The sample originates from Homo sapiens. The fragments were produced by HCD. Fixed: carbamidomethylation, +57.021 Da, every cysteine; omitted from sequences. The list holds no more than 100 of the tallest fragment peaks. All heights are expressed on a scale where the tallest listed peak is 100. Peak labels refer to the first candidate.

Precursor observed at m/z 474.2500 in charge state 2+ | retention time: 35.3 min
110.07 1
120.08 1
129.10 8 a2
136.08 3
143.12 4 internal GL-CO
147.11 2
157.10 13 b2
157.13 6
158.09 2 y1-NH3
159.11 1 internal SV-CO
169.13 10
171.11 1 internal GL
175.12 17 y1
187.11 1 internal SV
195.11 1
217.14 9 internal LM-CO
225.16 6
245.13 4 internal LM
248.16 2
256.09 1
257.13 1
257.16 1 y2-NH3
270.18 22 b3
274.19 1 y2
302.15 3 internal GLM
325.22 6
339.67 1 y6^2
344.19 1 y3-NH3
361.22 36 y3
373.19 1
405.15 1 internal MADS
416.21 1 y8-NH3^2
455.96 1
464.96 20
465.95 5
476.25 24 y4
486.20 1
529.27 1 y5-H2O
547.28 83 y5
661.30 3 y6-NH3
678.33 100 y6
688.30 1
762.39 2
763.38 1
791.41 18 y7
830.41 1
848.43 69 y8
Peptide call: VGLMADSVR (confidence 90%)
Modifications: none
Molecular formula: C39H70N12O13S
Backbone bonds with an ion: 8 of 8
Observed mass: 946.485 Da
Residues the ladder does not order: none